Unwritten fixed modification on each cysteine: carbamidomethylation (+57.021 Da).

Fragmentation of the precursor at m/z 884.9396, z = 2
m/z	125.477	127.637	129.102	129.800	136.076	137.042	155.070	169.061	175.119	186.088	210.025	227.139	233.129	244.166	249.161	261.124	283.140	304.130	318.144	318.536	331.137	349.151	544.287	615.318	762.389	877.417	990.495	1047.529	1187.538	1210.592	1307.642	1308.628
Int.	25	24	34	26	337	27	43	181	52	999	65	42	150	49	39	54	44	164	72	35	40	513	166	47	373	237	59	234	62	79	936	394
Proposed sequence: ANYLPYGIDFAGGPTGR [very strong, 99%]
Monoisotopic mass: 1767.8580 Da
Precursor error: +3.7 ppm
Bonds covered: 11 of 16
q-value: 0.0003
From protein: Uncharacterized protein (LOC100791711, A0A368UGZ7)
Residues: 54-70
Taxon: Glycine max
Measured neutral mass: 1767.865 Da
Stretches of unproven order: A1-N2, G12-G16
Labelled peaks: imm(Y) (136.08), b2-NH3 (169.06), y1 (175.12), b2 (186.09), int. PY-CO (233.13), int. PY (261.12), int. AGGP (283.14), int. PYG (318.14), b3-H2O (331.14), b3 (349.15), y6 (544.29), y7 (615.32), y8 (762.39), y9 (877.42), y10 (990.50), y11 (1047.53), y12 (1210.59), y13 (1307.64)

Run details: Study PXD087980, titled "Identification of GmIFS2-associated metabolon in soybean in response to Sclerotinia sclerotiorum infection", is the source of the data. The sample is from Glycine max. Digestion protease: trypsin. Acquisition was done on Q Exactive.